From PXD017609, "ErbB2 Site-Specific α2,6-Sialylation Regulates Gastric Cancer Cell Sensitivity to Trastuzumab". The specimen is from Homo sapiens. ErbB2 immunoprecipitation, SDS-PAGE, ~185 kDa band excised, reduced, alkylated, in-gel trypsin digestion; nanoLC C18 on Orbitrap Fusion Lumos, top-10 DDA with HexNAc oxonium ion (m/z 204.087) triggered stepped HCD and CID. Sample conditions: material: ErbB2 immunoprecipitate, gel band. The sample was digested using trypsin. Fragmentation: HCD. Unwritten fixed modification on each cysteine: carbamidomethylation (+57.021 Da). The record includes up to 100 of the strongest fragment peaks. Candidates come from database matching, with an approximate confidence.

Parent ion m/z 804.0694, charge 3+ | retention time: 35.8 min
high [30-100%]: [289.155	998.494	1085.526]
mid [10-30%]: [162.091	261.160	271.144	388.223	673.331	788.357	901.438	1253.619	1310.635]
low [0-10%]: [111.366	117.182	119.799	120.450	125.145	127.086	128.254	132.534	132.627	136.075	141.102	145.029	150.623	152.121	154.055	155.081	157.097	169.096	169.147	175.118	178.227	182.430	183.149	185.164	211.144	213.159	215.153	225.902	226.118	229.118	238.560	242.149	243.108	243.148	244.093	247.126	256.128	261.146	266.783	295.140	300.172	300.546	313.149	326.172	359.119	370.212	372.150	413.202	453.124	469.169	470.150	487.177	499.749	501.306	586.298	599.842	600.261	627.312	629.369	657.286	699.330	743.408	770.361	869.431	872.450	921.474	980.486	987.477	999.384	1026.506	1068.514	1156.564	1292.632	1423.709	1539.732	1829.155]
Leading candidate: (ac)-FVVIQNEDLGPASPLDSTFYR (85%)
Elemental formula: C110H164N26O35 | Calculated mass: 2409.1852 Da | Intensity explained: 83% | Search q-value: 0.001
Fragment matches:
127.086	int(GP-CO)
136.075	Y immonium
141.102	int(PA-CO)
155.081	int(GP)
162.091	a1
169.096	int(PA)
175.118	y1
183.149	int(PL-CO)
185.164	int(VI-CO)
211.144	int(PL)
213.159	int(VI)
226.118	int(GPA)
229.118	int(DL)
242.149	int(IQ)
243.108	int(QN)
244.093	int(NE)
256.128	int(PAS)
261.160	a2
271.144	b2-H2O
289.155	b2
313.149	int(GPAS)
326.172	int(PLD)
359.119	int(NED)
370.212	b3-H2O
372.150	int(QNE)
388.223	b3
413.202	int(SPLD)
487.177	int(QNED)
499.749	y8^2
501.306	b4
586.298	y4
627.312	y11^2
629.369	b5
673.331	y5
743.408	b6
788.357	y6
872.450	b7
901.438	y7
980.486	y8-H2O
987.477	b8
998.494	y8
1085.526	y9
1156.564	y10
1253.619	y11
1292.632	y12-H2O
1310.635	y12
1423.709	y13